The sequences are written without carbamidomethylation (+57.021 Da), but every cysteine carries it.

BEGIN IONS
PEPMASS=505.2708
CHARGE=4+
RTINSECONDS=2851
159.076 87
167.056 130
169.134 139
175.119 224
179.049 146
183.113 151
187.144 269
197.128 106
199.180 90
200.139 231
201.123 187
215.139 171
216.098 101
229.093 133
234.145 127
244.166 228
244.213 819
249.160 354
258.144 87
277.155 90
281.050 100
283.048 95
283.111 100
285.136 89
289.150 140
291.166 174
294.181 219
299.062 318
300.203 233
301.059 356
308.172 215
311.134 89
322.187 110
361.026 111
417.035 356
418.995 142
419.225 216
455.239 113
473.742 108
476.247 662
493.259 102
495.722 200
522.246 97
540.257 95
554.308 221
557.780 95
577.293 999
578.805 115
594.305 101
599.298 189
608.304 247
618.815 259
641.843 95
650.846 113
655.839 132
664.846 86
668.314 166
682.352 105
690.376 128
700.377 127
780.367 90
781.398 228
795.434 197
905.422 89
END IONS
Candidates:
1) IGHFVSTKDETIITGGAGSK (confidence 0.99)
Share of listed intensity explained: 33% | Bond coverage: 12 of 19 | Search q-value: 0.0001 | Source protein: Chaperonin 1 60 kDa (EHI_178570, A0A8U0WP12) | Taxon: Entamoeba histolytica | Precursor neutral mass: 2017.054 Da
Annotation: internal-TGG at 216.098, y2 at 234.145, y7^2 at 289.150, y3 at 291.166, b3 at 308.172, y5 at 419.225, b4 at 455.239, y6 at 476.247, b9^2 at 493.259, b5 at 554.308, b10^2 at 557.780, y7 at 577.293, b11-18^2 at 599.298, b11^2 at 608.304, b12-18^2 at 655.839, b12^2 at 664.846, y8 at 690.376

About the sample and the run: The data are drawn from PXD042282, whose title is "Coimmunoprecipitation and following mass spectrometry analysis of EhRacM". Sample species: Entamoeba histolytica HM-1:IMSS. The sample: strain: HM-1:IMSS; material: trophozoites; genotype: empty vector (pEhEx-HA mock); treatment: DSP crosslinking; medium: BIS medium; extract: anti-HA co-immunoprecipitation eluate. The proteins underwent trypsin digestion. Instrument for these spectra: Orbitrap Fusion Lumos.